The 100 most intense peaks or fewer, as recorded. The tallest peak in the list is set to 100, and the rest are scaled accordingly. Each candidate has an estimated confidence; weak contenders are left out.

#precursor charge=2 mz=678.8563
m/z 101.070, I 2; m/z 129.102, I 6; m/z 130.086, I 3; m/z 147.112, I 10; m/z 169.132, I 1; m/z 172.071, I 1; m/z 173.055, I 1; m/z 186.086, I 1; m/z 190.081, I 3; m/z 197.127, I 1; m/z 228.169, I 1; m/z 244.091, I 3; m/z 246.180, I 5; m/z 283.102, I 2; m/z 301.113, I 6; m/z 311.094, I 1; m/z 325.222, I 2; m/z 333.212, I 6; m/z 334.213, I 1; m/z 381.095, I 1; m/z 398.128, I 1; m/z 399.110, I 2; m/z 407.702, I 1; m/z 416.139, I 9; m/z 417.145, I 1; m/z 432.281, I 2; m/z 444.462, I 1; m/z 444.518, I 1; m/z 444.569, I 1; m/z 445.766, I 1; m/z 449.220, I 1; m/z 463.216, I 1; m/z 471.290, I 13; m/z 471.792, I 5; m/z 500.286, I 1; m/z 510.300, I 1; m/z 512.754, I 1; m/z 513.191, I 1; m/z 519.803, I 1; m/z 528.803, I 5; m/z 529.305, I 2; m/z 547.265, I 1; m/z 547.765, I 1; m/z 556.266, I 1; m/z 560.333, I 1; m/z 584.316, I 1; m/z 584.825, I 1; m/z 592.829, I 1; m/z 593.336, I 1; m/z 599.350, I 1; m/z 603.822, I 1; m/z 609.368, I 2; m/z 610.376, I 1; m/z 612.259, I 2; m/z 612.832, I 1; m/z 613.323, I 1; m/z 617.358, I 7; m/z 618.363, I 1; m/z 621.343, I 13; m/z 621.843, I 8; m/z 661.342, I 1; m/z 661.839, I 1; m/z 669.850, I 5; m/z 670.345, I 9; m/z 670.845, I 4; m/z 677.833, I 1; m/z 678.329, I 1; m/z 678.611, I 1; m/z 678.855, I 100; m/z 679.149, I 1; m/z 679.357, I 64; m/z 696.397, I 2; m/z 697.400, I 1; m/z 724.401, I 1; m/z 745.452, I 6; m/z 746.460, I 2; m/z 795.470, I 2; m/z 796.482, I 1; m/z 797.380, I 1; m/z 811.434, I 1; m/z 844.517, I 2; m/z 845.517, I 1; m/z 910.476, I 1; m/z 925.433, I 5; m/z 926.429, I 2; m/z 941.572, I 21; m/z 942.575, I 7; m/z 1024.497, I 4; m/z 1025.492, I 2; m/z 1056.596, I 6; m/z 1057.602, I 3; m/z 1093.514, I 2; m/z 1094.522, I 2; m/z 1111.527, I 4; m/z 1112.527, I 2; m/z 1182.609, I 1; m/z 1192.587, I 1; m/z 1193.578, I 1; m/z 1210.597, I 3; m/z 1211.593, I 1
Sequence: N[Deamidated]GQDPVKGQVSVK
Estimated confidence: 99%
Modified residues: deamidation on N1 | Chemical formula: C57H97N17O21 | Bond coverage: 12 of 12 | Protein match: Elafin (PI3, P19957) | Residues: 42-54 | Protein's organism: Homo sapiens
Annotated peaks: parent²⁺ at 678.855; parent²⁺ iso1 at 679.357; y9 at 941.572; y9²⁺ at 471.290; y12²⁺ at 621.343; y1 at 147.112; parent-NH3²⁺ at 670.345; b4 at 416.139; y12²⁺ iso1 at 621.843; y6 at 617.358; y9 iso1 at 942.575; y3 at 333.212; y1-H2O at 129.102; b3 at 301.113; y7 at 745.452; y10 at 1056.596; y10²⁺ at 528.803; y9²⁺ iso1 at 471.792; parent-H2O²⁺ at 669.850; b9 at 925.433; y2 at 246.180; b10 at 1024.497; b11 at 1111.527; parent-NH3²⁺ iso1 at 670.845; b12 at 1210.597; y1-NH3 at 130.086; QD internal at 244.091; y10 iso1 at 1057.602; imm(Q) at 101.070; b11-H2O at 1093.514; y8 at 844.517; b4-NH3 at 399.110; y10²⁺ iso1 at 529.305; b6 at 612.259; b11 iso1 at 1112.527; PVK internal at 325.222; b10 iso1 at 1025.492; y4 at 432.281; PVKGQV internal at 609.368; b11-H2O iso1 at 1094.522; b9 iso1 at 926.429; b3-H2O at 283.102; y7 iso1 at 746.460; b2 at 173.055; y11²⁺ at 592.829; b11²⁺ at 556.266; b11-H2O²⁺ at 547.265; y11-NH3²⁺ at 584.316; b12-H2O at 1192.587; GQ internal at 186.086; b5 at 513.191; b9²⁺ at 463.216; b4-H2O at 398.128; b8 at 797.380; y6 iso1 at 618.363; b10²⁺ at 512.754; b12 iso1 at 1211.593; PV internal at 197.127; b4 iso1 at 417.145; b11-H2O²⁺ iso1 at 547.765; PV-CO internal at 169.132; y12-NH3²⁺ at 612.832; y6-H2O at 599.350; y11²⁺ iso1 at 593.336; PVKGQ internal at 510.300; y3 iso1 at 334.213; a12 at 1182.609; y5 at 560.333; y2-H2O at 228.169; y8 iso1 at 845.517; y10-H2O²⁺ at 519.803; PVKGQV internal iso1 at 610.376

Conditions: The sample was obtained from Homo sapiens. Fragmentation: HCD.